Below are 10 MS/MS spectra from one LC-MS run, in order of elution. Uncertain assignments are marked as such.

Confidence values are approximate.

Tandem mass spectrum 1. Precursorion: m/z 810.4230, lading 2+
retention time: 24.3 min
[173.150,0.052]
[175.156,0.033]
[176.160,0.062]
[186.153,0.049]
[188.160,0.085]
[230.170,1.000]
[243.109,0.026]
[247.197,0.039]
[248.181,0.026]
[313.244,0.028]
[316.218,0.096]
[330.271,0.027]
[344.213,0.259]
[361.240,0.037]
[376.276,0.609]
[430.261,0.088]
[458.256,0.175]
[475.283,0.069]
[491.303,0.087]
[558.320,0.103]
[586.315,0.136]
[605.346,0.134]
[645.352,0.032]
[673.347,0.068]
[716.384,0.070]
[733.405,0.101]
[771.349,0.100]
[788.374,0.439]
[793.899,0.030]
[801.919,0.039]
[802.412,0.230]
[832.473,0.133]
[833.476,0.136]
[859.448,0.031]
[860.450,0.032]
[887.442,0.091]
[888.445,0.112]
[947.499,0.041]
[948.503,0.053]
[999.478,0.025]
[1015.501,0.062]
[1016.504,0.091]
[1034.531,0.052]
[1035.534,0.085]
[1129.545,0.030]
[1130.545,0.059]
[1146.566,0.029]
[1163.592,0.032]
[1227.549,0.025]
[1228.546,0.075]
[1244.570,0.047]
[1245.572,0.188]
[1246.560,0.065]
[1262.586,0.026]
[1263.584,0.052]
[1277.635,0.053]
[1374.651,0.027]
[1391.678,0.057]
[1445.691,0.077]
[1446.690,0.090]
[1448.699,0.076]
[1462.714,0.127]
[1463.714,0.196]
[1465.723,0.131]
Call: [TMT6plex]-NNQSDVQNDK[TMT6plex]
Chance of being right: 99%
Assigned peaks:
mz,ion
230.170,intact tag
376.276,y1
788.374,b5
344.213,b1
458.256,b2
586.315,b3
833.476,y5+i
605.346,y3
832.473,y5
558.320,a3
733.405,y4
771.349,b5-17
316.218,a1
887.442,b6
430.261,a2
491.303,y2
716.384,y4-17
673.347,b4
1015.501,b7
1034.531,y7
1244.570,b9
947.499,y6
860.450,a6+i
645.352,a4
859.448,a6
1129.545,b8
243.109,internal-NQ
1227.549,b9-17

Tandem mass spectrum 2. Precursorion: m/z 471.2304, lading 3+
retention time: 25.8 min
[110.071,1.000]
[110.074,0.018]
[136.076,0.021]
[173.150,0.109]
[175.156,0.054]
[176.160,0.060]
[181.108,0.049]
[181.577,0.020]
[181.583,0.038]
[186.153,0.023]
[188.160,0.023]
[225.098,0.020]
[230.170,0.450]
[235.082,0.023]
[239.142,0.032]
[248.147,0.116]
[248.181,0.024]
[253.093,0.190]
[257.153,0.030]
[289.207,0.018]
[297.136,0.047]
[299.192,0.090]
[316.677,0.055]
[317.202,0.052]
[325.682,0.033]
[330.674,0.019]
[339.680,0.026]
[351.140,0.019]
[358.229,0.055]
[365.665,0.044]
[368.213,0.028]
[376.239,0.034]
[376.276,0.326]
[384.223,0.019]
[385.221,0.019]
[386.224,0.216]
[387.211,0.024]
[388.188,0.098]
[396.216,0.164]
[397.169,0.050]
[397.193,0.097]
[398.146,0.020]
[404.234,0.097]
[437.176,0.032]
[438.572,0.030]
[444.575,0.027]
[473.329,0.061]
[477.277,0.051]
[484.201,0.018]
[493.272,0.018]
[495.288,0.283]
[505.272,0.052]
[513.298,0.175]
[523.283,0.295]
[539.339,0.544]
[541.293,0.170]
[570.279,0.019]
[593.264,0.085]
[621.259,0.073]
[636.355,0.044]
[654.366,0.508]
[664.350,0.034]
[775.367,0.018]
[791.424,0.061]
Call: [TMT6plex]-SS[Phospho]HHDYK[TMT6plex]
Chance of being right: 55%
Competing matches: [TMT6plex]-S[Phospho]SHHDYK[TMT6plex] (40%)
The peaks do not settle the modification site.
Assigned peaks (top candidate):
mz,ion
110.071,imm. H
539.339,y2
654.366,y3
230.170,intact tag
376.276,y1
523.283,b3-98
386.224,b2-98
253.093,internal-HD
396.216,y4^2
388.188,b5-98^2
593.264,a3
621.259,b3
791.424,y4
317.202,b1
636.355,y3-18
437.176,b5^2
438.572,prec-98^3
387.211,y4-18^2
136.076,imm. Y
225.098,internal-HD-28
330.674,b4-98^2
775.367,b5-98
484.201,b2
289.207,a1

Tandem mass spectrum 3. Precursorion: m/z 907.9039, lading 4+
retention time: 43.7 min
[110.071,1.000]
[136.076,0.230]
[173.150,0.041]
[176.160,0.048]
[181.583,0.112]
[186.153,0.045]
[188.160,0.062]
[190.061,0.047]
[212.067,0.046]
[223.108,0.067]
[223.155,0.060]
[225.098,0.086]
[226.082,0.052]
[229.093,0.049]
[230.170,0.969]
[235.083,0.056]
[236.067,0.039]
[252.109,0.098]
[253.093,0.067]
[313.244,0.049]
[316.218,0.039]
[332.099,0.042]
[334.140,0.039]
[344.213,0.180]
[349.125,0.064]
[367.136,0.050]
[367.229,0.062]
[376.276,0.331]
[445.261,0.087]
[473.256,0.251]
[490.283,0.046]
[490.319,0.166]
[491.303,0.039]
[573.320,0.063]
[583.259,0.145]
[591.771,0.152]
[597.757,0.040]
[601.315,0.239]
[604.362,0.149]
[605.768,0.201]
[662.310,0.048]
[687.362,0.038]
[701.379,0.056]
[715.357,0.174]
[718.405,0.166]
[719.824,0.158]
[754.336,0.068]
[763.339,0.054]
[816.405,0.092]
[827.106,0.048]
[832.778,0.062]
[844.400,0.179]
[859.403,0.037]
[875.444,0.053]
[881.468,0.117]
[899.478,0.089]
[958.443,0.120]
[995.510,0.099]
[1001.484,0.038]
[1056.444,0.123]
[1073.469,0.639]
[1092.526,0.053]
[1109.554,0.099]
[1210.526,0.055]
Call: [TMT6plex]-NEQNENDHIDSYTSYNDNHNNYNNNK[TMT6plex]
Chance of being right: 99%
Assigned peaks:
mz,ion
110.071,imm. H
230.170,intact tag
1073.469,b7
376.276,y1
473.256,b2
601.315,b3
136.076,imm. Y
605.768,b8^2
344.213,b1
844.400,b5
715.357,b4
490.319,y2
718.405,y4
719.824,b10^2
604.362,y3
1056.444,b7-17
958.443,b6
881.468,y5
1109.554,y7
995.510,y6
252.109,internal-NH
816.405,a5
445.261,a2
225.098,internal-DH-28
754.336,b11-18^2
253.093,internal-DH
573.320,a3
701.379,y4-17
1210.526,b8
763.339,b11^2
1092.526,y7-17
367.136,internal-NDH
229.093,internal-NN
662.310,b9^2
316.218,a1
687.362,a4

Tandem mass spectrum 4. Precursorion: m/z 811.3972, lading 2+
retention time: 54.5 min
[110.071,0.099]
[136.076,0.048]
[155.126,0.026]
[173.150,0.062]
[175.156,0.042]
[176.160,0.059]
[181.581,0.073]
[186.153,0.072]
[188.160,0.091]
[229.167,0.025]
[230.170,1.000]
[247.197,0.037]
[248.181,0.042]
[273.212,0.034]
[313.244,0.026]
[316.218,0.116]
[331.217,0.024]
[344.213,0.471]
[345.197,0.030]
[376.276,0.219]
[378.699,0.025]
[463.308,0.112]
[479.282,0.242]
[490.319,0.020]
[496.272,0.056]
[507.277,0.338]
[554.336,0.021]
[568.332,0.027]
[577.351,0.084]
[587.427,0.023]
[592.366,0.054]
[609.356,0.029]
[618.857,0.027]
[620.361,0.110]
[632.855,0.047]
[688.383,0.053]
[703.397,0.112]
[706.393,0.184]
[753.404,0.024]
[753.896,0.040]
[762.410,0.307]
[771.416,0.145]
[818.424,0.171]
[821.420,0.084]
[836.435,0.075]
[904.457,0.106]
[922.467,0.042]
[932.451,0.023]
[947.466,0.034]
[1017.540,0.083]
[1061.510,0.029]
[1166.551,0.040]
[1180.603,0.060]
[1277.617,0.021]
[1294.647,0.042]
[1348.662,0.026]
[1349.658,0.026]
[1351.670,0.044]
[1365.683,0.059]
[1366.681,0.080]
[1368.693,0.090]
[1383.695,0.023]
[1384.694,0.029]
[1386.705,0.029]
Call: [TMT6plex]-NYIT[Phospho]DENSK[TMT6plex]
Chance of being right: 99%
Assigned peaks:
mz,ion
230.170,intact tag
344.213,b1
507.277,b2
762.410,prec-98^2
479.282,a2
376.276,y1
706.393,y4
818.424,b5-98
316.218,a1
463.308,y2
703.397,b4-98
620.361,b3
904.457,y6-98
821.420,y5
577.351,y3
1017.540,y7-98
1180.603,y8-98
592.366,a3
688.383,y4-18
136.076,imm. Y
947.466,b6-98
1061.510,b7-98

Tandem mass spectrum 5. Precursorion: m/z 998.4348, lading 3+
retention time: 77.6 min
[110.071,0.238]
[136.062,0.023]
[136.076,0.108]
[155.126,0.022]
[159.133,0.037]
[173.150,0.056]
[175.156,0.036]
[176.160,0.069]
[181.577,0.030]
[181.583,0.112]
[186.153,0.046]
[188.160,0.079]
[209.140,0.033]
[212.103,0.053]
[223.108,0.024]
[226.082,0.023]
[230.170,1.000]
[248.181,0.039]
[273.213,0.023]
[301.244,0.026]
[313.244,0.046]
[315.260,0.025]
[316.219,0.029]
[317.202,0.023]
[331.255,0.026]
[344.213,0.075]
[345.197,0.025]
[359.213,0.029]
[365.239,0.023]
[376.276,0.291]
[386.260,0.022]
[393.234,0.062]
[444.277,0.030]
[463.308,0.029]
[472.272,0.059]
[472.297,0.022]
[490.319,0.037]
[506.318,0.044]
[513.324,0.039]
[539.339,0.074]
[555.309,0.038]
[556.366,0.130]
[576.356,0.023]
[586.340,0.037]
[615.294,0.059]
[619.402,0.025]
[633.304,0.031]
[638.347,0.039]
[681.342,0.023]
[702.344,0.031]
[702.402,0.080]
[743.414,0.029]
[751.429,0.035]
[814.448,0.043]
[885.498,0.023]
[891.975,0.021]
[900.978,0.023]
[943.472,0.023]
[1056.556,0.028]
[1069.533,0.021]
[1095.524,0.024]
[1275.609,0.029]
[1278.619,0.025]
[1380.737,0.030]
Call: [TMT6plex]-NQM[Oxidation]M[Oxidation]IC[Carbamidomethyl]NSY[Phospho]HVDDDNIYYK[TMT6plex]
Chance of being right: 45%
Competing matches: [TMT6plex]-NQM[Oxidation]M[Oxidation]IC[Carbamidomethyl]NS[Phospho]YHVDDDNIYYK[TMT6plex] (40%)
The peaks do not settle the modification site.
Assigned peaks (top candidate):
mz,ion
230.170,intact tag
376.276,y1
110.071,imm. H
136.076,imm. Y
702.402,y3
344.213,b1
539.339,y2
472.272,b2
555.309,b3-64
702.344,b4-64
444.277,a2
316.219,a1

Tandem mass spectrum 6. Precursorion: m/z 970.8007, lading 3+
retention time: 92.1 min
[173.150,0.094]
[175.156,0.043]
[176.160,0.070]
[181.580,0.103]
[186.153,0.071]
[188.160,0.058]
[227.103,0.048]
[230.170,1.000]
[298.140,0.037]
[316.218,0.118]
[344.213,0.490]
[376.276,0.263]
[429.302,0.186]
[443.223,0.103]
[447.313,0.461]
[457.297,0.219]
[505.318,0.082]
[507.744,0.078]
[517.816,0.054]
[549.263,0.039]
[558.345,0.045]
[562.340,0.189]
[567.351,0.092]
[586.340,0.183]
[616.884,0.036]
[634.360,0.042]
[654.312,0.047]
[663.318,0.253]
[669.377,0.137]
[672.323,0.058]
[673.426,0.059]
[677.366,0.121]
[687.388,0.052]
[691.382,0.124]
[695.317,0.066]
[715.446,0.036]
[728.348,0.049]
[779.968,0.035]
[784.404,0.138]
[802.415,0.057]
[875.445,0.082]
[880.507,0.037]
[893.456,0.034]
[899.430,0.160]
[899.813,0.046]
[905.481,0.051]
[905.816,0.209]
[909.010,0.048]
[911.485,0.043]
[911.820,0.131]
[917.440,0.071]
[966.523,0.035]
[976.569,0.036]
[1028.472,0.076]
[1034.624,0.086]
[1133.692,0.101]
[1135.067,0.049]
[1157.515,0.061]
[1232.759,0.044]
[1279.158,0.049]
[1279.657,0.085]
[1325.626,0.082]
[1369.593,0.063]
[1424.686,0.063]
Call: [TMT6plex]-NIET[Phospho]DDEEET[Phospho]LVVK[TMT6plex]DDAK[TMT6plex]
Chance of being right: 99%
Assigned peaks:
mz,ion
230.170,intact tag
344.213,b1
447.313,y2
376.276,y1
457.297,b2
562.340,y3
429.302,a2
586.340,b3
899.430,b6-98
784.404,b5-98
669.377,b4-98
677.366,y4
316.218,a1
1133.692,y6
567.351,y6^2
1034.624,y5
1028.472,b7-98
1157.515,b8-98
673.426,y8^2
517.816,y5^2
687.388,internal-VK[TMT6plex]DD
558.345,a3
1232.759,y7
616.884,y7^2

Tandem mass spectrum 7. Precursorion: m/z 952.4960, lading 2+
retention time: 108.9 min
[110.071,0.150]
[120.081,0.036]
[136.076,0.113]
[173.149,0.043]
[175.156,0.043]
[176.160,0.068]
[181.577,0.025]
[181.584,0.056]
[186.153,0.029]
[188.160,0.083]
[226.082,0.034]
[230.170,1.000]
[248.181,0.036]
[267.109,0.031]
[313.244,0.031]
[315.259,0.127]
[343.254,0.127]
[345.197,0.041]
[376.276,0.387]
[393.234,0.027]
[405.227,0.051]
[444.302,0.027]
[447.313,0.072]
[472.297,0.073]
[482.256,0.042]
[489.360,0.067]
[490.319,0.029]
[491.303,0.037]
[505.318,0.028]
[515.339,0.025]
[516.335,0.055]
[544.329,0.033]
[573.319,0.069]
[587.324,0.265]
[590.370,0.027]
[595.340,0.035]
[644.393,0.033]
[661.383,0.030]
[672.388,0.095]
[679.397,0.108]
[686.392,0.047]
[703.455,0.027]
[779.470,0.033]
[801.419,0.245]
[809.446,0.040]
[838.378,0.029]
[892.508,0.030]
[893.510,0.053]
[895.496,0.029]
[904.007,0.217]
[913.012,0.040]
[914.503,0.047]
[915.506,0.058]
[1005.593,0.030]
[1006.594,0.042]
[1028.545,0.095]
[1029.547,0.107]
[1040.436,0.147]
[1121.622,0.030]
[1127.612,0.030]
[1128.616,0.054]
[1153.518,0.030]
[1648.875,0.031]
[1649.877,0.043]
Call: [TMT6plex]-IEDVDINVYS[Phospho]AK[TMT6plex]
Chance of being right: 99%
Assigned peaks:
mz,ion
230.170,intact tag
376.276,y1
587.324,b3
801.419,b5
343.254,b1
315.259,a1
136.076,imm. Y
679.397,y4-98
1029.547,b7+i
1028.545,b7
472.297,b2
447.313,y2
516.335,y3-98
686.392,b4
914.503,b6
1005.593,y7-98
892.508,y6-98
1127.612,b8
444.302,a2

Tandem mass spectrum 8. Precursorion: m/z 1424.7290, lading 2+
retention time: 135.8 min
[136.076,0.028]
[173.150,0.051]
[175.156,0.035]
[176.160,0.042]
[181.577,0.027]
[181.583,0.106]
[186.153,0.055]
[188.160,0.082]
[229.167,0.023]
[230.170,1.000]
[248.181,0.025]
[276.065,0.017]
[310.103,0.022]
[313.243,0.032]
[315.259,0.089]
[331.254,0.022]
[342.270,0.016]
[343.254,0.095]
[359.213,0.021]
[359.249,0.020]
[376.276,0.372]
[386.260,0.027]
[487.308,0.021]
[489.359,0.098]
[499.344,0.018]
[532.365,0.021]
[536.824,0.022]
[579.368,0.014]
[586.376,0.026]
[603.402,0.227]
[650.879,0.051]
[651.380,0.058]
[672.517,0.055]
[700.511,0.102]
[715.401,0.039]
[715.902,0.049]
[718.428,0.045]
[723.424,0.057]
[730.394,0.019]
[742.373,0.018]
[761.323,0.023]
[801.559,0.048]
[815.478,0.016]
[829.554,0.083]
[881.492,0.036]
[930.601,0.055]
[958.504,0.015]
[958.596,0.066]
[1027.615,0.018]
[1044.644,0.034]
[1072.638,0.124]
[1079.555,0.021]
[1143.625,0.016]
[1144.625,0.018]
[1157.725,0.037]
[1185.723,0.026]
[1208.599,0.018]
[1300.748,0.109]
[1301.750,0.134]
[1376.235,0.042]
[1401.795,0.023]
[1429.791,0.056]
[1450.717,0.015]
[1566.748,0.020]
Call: [TMT6plex]-IK[TMT6plex]EENIDEIES[Phospho]EYDNIK[TMT6plex]
Chance of being right: 99%
Assigned peaks:
mz,ion
230.170,intact tag
376.276,y1
603.402,y3
1301.750,b7+i
1072.638,b5
1300.748,b7
700.511,b2
489.359,y2
343.254,b1
315.259,a1
829.554,b3
958.596,b4
1429.791,b8
672.517,a2
930.601,a4
715.902,b8^2+i
801.559,a3
718.428,y4
715.401,b8^2
1157.725,a6
881.492,y5
1044.644,a5
136.076,imm. Y
1185.723,b6
586.376,y3-17
1401.795,a8
1079.555,y7-98
487.308,internal-K[TMT6plex]E
359.249,y1-17
730.394,internal-K[TMT6plex]EEN
1208.599,y8-98
1450.717,y10-98

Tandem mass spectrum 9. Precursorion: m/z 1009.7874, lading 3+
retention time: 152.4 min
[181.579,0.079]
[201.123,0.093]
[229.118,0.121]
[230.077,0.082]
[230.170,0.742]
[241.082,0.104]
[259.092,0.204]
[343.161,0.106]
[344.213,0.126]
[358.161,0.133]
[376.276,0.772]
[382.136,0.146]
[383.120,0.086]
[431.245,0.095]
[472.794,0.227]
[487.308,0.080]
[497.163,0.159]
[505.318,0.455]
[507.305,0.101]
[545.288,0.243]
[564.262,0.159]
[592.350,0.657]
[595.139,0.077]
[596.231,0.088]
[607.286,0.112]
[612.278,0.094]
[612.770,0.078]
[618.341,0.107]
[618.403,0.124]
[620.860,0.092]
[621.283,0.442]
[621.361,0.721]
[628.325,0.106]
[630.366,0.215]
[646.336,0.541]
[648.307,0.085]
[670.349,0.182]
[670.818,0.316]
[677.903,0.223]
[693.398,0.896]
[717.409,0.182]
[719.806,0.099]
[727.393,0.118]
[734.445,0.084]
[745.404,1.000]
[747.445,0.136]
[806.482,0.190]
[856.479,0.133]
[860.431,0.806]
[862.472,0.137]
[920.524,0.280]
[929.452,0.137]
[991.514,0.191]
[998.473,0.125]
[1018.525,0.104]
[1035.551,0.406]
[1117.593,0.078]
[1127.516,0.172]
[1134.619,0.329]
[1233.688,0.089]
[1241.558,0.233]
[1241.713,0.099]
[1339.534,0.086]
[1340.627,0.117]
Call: [TMT6plex]-NSNTVDS[Phospho]S[Phospho]ENVEEVVDNLTSEK[TMT6plex]
Chance of being right: 99%
Assigned peaks:
mz,ion
745.404,b5
693.398,y4
860.431,b6
376.276,y1
230.170,intact tag
592.350,y3
646.336,b4
505.318,y2
1035.551,y7
1134.619,y8
920.524,y6
545.288,b3
259.092,internal-EE
806.482,y5
717.409,a5
929.452,b7-98
358.161,internal-VEE
344.213,b1
229.118,internal-VE
727.393,b5-18
618.341,a4
343.161,internal-ENV
628.325,b4-18
241.082,internal-EE-18
1018.525,y7-17
431.245,b2
201.123,internal-TV
1233.688,y9
1339.534,b10-98
230.077,internal-DN
487.308,y2-18
1117.593,y8-17

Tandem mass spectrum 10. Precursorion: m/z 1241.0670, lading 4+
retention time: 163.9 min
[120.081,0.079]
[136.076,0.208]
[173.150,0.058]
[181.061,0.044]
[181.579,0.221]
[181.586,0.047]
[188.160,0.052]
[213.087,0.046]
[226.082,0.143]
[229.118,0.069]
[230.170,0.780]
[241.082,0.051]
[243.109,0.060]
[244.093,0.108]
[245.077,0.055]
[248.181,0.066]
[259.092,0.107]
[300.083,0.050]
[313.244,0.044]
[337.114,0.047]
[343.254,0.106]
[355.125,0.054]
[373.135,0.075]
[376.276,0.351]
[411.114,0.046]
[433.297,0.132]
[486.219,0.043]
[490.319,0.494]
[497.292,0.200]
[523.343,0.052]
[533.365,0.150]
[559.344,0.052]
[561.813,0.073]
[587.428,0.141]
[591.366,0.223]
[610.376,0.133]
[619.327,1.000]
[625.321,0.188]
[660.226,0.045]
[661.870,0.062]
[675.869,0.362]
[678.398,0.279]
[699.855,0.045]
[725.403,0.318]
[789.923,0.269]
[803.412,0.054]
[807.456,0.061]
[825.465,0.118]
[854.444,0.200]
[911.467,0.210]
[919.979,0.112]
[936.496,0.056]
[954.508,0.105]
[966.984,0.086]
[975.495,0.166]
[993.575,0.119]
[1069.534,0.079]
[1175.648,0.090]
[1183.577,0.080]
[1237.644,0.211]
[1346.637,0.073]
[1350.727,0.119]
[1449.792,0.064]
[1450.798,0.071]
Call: [TMT6plex]-K[TMT6plex]YQDEDIVEENQILNEELYS[Phospho]QDS[Phospho]DVYNDEFSTGGK[TMT6plex]
Chance of being right: 45%
Competing matches: [TMT6plex]-K[TMT6plex]YQDEDIVEENQILNEELY[Phospho]SQDS[Phospho]DVYNDEFSTGGK[TMT6plex] (25%); [TMT6plex]-K[TMT6plex]YQDEDIVEENQILNEELY[Phospho]S[Phospho]QDSDVYNDEFSTGGK[TMT6plex] (25%)
The peaks do not settle the modification site.
Assigned peaks (top candidate):
mz,ion
619.327,b6^2
230.170,intact tag
490.319,y3
675.869,b7^2
376.276,y1
725.403,b8^2
678.398,y5
789.923,b9^2
591.366,y4
1237.644,b6
911.467,b11^2
136.076,imm. Y
854.444,b10^2
497.292,b4^2
975.495,b12^2
587.428,b1
433.297,y2
993.575,b4
1350.727,b7
825.465,y6
244.093,internal-QD
259.092,internal-EE
954.508,y7
966.984,b12-17^2
1183.577,y9
120.081,imm. F
1069.534,y8
373.135,internal-QDE
561.813,b5^2
1346.637,y10
1450.798,b8+i
229.118,internal-DI
1449.792,b8
807.456,y6-18
243.109,internal-NQ
936.496,y7-18
245.077,internal-DE
355.125,internal-QDE-18
241.082,internal-EE-18
486.219,internal-LNEE

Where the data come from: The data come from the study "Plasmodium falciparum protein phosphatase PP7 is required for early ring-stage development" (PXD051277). Organism(s): Plasmodium falciparum 3D7. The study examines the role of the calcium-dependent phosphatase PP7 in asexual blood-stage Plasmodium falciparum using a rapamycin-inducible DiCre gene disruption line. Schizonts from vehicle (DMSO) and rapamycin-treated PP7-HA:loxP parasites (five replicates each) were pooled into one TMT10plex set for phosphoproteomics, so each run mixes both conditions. enzyme=trypsin. MS/MS on Orbitrap Eclipse, fragmentation by HCD.